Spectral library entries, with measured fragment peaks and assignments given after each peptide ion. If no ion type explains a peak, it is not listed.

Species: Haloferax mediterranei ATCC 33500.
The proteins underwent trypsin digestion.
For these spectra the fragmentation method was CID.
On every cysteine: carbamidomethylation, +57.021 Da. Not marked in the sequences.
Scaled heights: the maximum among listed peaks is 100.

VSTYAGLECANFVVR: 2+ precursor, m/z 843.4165
86.096,16 [immonium L/I]
175.119,47 [y1]
187.109,63 [b2]
270.148,59 [b3-H2O]
274.186,62 [y2]
336.155,13 [internal TYA]
371.191,22 [internal AGLE]
373.255,46 [y3]
433.204,39 [b4-H2O]
451.215,74 [b4]
504.244,52 [b5-H2O]
520.323,13 [y4]
522.253,28 [b5]
674.354,39 [b7-H2O]
692.359,39 [b7]
705.391,26 [y6]
741.357,36 [y13-H2O++]
750.369,38 [y13++]
821.396,31 [b8]
834.916,12 [precursor-NH3++]
865.430,100 [y7]
994.478,59 [y8]
1107.552,30 [y9]
1147.554,23 [y10-NH3]
1164.576,82 [y10]
1235.623,42 [y11]
Confidence: almost certain, 99%

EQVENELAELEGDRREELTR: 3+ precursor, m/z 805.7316
102.054,15 [a1]
112.085,11 [immonium R-NH3]
175.118,9 [y1]
240.096,14 [b2-H2O]
258.107,47 [b2]
276.168,13 [y2]
329.180,6 [a3]
339.166,10 [b3-H2O]
389.244,9 [y3]
480.269,46 [y7++]
630.813,18 [y10++]
687.360,7 [y11++]
712.272,10 [b6-NH3]
729.301,6 [b6]
751.880,8 [y12++]
778.380,7 [y13-H2O++]
787.395,7 [y13++]
799.718,90 [precursor-H2O+++]
800.062,100 [precursor-NH3+++]
842.387,4 [b7]
843.926,11 [y14++]
899.956,5 [y15-NH3++]
956.980,18 [y16-NH3++]
965.473,11 [y16++]
1021.497,12 [y17-NH3++]
1070.546,6 [y18-H2O++]
1071.023,17 [y18-NH3++]
1079.536,9 [y18++]
1112.520,4 [b19-NH3++]
Confidence: almost certain, 99%

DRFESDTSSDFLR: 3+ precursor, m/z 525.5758
74.060,93 [immonium T]
86.096,40 [immonium L/I]
88.038,15 [a1]
120.083,35 [immonium F]
175.120,21 [y1]
255.111,17 [b2-NH3]
274.622,19 [b4++]
309.136,19 [b5-H2O++]
353.675,22 [y6-H2O++]
419.201,37 [b3]
435.273,49 [y3]
460.697,12 [b8-H2O++]
461.190,12 [b8-NH3++]
519.568,55 [precursor-H2O+++]
548.246,18 [b4]
550.292,36 [y4]
618.259,20 [b5-NH3]
637.327,100 [y5]
724.361,42 [y6]
750.308,87 [b6]
833.331,27 [b7-H2O]
938.375,11 [b8]
1140.441,12 [b10]
Confidence: almost certain, 99%

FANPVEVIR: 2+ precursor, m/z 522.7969
70.064,6 [immonium P]
72.079,23 [immonium V]
86.096,3 [immonium L/I]
87.055,37 [immonium N]
120.079,80 [immonium F]
191.116,28 [a2]
219.113,53 [b2]
305.160,10 [a3]
311.172,13 [internal NPV]
326.170,8 [internal PVE]
333.151,25 [b3]
356.720,19 [y6++]
387.267,14 [y3]
405.233,4 [y7-NH3++]
413.744,55 [y7++]
449.268,15 [y8++]
499.293,3 [y4-NH3]
514.275,4 [precursor-NH3++]
516.316,11 [y4]
615.381,4 [y5]
712.434,100 [y6]
826.482,23 [y7]
Confidence: almost certain, 99%